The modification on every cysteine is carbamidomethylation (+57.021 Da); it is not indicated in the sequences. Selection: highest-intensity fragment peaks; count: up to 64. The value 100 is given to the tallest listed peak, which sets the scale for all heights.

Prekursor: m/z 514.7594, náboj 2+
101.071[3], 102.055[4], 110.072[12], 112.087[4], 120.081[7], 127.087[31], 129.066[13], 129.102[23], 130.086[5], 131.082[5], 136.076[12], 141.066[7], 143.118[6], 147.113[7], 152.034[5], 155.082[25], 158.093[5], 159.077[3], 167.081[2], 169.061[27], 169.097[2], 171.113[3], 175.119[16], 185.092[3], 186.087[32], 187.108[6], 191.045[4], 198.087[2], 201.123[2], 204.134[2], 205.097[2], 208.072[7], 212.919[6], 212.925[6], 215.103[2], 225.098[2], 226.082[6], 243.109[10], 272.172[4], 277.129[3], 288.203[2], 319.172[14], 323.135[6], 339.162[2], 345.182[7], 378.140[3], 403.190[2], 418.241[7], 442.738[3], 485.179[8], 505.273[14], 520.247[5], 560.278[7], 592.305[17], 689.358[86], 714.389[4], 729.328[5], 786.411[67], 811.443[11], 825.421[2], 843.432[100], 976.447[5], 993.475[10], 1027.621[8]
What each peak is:
843.432 → y9
689.358 → y7
786.411 → y8
186.087 → b2
127.087 → GP-CO internal
169.061 → b2-NH3
155.082 → GP internal
592.305 → y6
175.119 → y1
319.172 → y3
505.273 → y5
243.109 → b3
345.182 → y7++
418.241 → y4
226.082 → b3-NH3
323.135 → b4-NH3
187.108 → SV internal
158.093 → a2
112.087 → imm(R-NH3)
185.092 → PS internal
101.071 → imm(Q)
825.421 → y9-H2O
167.081 → PS-H2O internal
225.098 → b3-H2O
169.097 → SV-H2O internal
Leading candidate: GQGPPSSVGSR (0.99)
Mods: none | Precursor mass error: -0.4 ppm | Explained intensity: 68% | Protein: KH domain-containing protein At4g18375 (LOC107774425, A0A1S3YB46) | Location: 289-299

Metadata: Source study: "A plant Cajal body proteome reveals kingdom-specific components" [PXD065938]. Derived from Nicotiana benthamiana. Sample conditions: material: leaf; extract: streptavidin-enriched biotinylated proteins; treatment: biotin labelling; method: Q Exactive HF, top7; pooled peak list. The digestion used trypsin. Processing: isotope clusters collapsed and converted to charge 1; other peaks left as measured.